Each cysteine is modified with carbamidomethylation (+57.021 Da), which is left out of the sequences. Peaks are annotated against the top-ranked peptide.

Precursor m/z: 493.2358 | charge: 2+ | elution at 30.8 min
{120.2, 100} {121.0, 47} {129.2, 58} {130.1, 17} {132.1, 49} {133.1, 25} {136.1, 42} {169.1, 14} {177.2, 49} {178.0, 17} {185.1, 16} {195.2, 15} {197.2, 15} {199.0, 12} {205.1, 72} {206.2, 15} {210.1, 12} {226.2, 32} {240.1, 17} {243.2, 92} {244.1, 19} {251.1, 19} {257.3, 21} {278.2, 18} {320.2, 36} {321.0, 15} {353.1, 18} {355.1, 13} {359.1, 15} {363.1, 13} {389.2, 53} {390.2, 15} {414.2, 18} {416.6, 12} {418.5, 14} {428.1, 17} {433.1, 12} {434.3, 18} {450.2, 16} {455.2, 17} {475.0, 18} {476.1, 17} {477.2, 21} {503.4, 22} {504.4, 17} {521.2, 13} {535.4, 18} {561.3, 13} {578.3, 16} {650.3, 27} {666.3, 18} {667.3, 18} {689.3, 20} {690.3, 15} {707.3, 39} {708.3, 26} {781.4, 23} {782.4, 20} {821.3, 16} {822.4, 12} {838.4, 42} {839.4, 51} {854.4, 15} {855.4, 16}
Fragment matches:
132.1  y1
389.2  y3
503.4  y4
666.3  y5
781.4  y6
838.4  y7
205.1  b2
320.2  b3
854.4  b7
821.3  y7-NH3
707.3  b6-H2O
177.2  a2
136.1  imm. Y
390.2  y3 isotope
Top hit: FGDYNKEL, 0.99
Mods: none | Monoisotopic mass: 984.4553 Da | Precursor mass error: +1.8 ppm | Matched intensity: 30% | Neutral mass: 984.457 Da | Peptide ends: one end was not made by the enzyme

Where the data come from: In terms of species, the sample is from Sus scrofa domesticus. Extracellular vesicles isolated by differential ultracentrifugation and 0.22 µm filtration; lysed in 8 M urea, trypsin digested; nano-LC C18 75 min gradient on UltiMate 3000 coupled to Orbitrap Fusion Lumos, positive mode, data-dependent acquisition. Experimental condition: strain: Duroc; material: seminal plasma extracellular vesicles; method: nano-LC C18, Orbitrap Fusion Lumos, positive mode, data-dependent acquisition. The protease used was trypsin. Spectra were acquired by HCD fragmentation. Fragment tolerance: 0.5 m/z.